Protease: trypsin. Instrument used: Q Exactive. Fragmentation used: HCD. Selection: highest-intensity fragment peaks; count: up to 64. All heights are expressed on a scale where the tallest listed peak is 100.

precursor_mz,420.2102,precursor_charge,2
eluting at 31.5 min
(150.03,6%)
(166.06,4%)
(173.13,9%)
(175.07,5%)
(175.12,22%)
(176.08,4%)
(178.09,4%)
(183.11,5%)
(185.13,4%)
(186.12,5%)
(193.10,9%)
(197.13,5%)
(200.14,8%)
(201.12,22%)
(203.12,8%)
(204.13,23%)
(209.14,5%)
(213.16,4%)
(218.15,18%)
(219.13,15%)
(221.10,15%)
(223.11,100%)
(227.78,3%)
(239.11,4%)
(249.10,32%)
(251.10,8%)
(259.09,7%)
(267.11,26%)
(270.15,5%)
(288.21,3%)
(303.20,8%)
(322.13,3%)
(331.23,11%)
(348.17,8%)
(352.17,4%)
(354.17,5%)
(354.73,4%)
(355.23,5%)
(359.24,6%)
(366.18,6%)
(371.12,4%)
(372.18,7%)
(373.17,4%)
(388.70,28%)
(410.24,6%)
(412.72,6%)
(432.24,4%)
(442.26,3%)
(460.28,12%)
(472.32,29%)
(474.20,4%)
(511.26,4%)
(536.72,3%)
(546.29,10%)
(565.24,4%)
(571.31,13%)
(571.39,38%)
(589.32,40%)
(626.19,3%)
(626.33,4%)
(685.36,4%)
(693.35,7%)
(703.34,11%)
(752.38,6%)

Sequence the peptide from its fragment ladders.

Precursor at m/z 420.2102 and 2+, hence neutral mass 838.406 Da.

For the y series, read from the C-terminus and start from water plus a proton (19.018):
y2 218.15: +199.13 = a gap consistent with A + K
y3 331.23: +113.08 = L/I
y4 460.28: +129.05 = E
y5 589.32: +129.04 = E
y6 752.38: +163.06 = Y
Taking the last y ion from MH+ leaves 87.03 = S

Partial sequence: SYEEL{199.13}. Mass does not tell L from I, so L stands for either.

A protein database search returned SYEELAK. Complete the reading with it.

199.13 = AK (calculated 199.132)
The peptide's calculated mass is 838.407 Da.

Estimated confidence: 0.99
Peak assignments: y2 = 218.15, y3 = 331.23, y4 = 460.28, y5 = 589.32, y6 = 752.38, b2 = 251.10, y2-H2O = 200.14, y2-NH3 = 201.12, y5-H2O = 571.31, a2 = 223.11, internal-EEL-H2O = 354.17, internal-EEL = 372.18